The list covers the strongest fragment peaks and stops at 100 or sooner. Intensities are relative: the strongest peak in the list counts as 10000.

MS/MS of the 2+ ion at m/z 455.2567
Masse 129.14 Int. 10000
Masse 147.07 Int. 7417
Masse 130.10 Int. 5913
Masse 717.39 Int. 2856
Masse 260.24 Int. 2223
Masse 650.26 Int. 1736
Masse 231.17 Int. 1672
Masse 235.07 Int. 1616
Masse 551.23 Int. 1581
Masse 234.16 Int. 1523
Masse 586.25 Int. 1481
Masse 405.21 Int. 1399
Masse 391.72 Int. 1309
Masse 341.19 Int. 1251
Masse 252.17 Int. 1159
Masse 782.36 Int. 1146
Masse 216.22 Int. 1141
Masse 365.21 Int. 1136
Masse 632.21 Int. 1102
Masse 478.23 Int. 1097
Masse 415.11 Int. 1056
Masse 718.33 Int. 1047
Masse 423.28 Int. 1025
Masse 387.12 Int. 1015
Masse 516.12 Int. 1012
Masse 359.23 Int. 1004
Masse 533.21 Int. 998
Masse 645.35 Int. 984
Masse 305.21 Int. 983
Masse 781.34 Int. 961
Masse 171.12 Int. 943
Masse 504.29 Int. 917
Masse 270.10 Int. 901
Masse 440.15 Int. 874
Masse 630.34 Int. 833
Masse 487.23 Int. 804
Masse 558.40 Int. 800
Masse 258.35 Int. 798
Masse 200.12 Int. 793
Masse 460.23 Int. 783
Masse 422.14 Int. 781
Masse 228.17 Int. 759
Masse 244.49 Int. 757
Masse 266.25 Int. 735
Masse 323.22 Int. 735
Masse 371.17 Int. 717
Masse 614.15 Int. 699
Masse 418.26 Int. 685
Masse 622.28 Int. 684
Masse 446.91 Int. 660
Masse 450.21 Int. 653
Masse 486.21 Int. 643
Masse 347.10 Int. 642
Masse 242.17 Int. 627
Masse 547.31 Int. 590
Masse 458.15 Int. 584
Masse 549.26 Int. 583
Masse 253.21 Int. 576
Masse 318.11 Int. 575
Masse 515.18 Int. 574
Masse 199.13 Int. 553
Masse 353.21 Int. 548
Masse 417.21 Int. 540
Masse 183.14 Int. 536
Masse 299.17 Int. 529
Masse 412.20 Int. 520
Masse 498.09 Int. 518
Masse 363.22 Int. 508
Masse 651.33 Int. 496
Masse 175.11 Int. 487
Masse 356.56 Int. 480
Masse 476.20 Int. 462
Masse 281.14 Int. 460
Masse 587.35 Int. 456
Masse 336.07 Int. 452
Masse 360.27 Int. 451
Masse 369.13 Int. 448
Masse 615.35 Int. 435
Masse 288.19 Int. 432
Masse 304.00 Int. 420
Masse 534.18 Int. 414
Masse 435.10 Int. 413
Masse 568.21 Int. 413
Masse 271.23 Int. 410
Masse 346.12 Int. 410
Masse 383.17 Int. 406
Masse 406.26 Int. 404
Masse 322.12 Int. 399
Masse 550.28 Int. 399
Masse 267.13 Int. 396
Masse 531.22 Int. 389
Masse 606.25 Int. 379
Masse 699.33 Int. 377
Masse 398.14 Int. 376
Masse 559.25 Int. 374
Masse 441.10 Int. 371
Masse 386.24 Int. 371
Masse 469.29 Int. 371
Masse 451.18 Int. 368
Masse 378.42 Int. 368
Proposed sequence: KSM(ox)STVIK 0.60 / KSM(ox)STVLK 0.40
Interpreted peaks (first sequence):
| m/z | ion |
|---|---|
| 147.07 | y1+ |
| 260.24 | y2+ |
| 359.23 | y3+ |
| 460.23 | y4+ |
| 547.31 | y5+ |
| 781.34 | y7+ |
| 216.22 | b2+ |
| 363.22 | b3+ |
| 450.21 | b4+ |
| 551.23 | b5+ |
| 650.26 | b6+ |
| 129.14 | y1-H2O+ |
| 242.17 | y2-H2O+ |
| 341.19 | y3-H2O+ |
| 199.13 | b2-NH3+ |
| 346.12 | b3-NH3+ |
| 533.21 | b5-H2O+ |
| 632.21 | b6-H2O+ |
| 651.33 | b6+ isotope |

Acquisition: Sample from Mus musculus. Experimental condition: material: spinal cord lysate; extract: SDS-PAGE gel slice, in-gel trypsin digest. What were the spectra measured on? Orbitrap Fusion Lumos. Low-resolution MS/MS; allow 0.5 m/z on fragment masses.